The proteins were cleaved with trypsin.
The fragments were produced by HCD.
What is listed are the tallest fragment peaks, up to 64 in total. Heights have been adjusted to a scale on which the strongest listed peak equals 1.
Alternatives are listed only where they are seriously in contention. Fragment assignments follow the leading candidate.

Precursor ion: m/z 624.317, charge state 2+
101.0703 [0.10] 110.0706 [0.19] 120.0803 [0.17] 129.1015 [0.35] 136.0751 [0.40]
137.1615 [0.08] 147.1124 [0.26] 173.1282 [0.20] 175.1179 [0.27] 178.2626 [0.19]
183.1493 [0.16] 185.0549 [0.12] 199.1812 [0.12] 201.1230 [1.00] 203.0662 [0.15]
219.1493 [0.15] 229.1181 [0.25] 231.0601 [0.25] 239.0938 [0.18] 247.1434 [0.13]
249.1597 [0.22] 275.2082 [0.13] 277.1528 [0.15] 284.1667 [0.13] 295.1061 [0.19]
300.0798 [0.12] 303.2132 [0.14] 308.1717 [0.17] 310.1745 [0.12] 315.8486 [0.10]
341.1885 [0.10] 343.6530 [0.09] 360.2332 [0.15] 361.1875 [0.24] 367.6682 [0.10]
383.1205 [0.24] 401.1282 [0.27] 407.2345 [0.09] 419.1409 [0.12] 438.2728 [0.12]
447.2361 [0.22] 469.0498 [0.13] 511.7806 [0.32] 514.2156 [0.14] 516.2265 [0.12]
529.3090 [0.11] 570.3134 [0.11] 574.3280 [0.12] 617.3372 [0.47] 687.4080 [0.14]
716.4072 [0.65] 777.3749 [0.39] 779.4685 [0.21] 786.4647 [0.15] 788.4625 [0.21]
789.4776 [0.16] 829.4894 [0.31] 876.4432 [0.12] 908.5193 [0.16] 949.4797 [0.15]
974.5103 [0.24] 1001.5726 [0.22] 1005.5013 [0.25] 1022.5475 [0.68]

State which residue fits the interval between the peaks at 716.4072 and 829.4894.
A gap of 113.0822 fits leucine or isoleucine (L/I), residue mass 113.0841.

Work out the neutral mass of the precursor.
1246.619 Da, where the mass equals 2 times (m/z − 1.00728).

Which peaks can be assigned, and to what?
147.1124 is y1 | 310.1745 is y2 | 447.2361 is y3 | 617.3372 is y5 | 716.4072 is y6 | 829.4894 is y7 | 231.0601 is b2 | 419.1409 is b4 | 129.1015 is y1-H2O | 300.0798 is b3-H2O | 401.1282 is b4-H2O | 514.2156 is b5-H2O | 203.0662 is a2 | 308.1717 is internal GLH | 110.0706 is imm. H | 136.0751 is imm. Y

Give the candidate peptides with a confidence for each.
1) DDSTIVGLHYK - very high, 99%